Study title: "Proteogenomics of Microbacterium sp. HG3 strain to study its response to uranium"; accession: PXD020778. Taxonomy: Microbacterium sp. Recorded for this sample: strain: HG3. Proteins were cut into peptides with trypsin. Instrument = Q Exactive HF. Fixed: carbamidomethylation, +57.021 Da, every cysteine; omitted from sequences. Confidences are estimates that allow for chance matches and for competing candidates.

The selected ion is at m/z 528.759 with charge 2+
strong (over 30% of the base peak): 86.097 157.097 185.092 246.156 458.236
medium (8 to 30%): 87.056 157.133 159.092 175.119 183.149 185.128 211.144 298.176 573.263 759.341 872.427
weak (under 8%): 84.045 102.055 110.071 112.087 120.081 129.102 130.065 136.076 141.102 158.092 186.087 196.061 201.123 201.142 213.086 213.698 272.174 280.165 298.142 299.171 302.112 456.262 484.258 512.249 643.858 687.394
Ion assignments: immonium L/I at 86.10 | immonium R-NH3 at 112.09 | a2 at 157.10 | y1-NH3 at 158.09 | immonium W at 159.09 | y1 at 175.12 | PL-CO internal at 183.15 | b2 at 185.09 | PL internal at 211.14 | DP internal at 213.09 | y2 at 246.16 | b3-H2O at 280.17 | b3 at 298.18 | WD internal at 302.11 | a4 at 456.26 | y4 at 458.24 | b4 at 484.26 | PLWD internal at 512.25 | y5 at 573.26 | y6 at 759.34 | y7 at 872.43
Possible sequences:
#1 SPLWDPDAR [99%]
Modifications: none
Theoretical neutral mass: 1055.5036 Da
Intensity explained: 84%
Bonds covered: 6 of 8